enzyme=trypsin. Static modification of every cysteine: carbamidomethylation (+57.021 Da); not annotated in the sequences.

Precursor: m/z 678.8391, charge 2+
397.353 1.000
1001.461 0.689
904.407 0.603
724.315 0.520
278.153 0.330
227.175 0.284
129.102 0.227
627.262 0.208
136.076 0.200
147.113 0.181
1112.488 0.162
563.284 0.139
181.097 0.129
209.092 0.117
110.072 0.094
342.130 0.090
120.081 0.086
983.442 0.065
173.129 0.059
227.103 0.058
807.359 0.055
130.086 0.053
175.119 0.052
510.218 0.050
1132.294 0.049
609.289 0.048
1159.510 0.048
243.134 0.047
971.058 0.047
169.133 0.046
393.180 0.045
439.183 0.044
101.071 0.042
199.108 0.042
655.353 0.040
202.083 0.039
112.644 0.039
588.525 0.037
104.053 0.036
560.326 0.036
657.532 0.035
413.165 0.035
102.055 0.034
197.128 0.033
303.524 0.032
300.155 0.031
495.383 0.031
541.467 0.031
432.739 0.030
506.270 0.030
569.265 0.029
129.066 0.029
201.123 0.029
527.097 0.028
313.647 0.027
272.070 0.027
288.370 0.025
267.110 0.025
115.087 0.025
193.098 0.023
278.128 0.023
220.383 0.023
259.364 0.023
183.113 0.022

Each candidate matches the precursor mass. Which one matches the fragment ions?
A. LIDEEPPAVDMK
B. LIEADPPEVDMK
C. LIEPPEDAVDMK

LIEPPEDAVDMK, labeled C.

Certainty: near certain, 99%
Ions assigned: 102.06 [imm E] | 104.05 [imm M] | 129.10 [y1-H2O] | 130.09 [y1-NH3] | 147.11 [y1] | 227.18 [b2] | 278.15 [y2] | 342.13 [internal PED] | 393.18 [y3] | 413.17 [internal PEDA] | 439.18 [internal PPED] | 510.22 [internal PPEDA] | 563.28 [y5] | 609.29 [internal PPEDAV] | 627.26 [internal PEDAVD] | 807.36 [y7] | 904.41 [y8] | 983.44 [y9-H2O] | 1001.46 [y9] | 1112.49 [y10-H2O]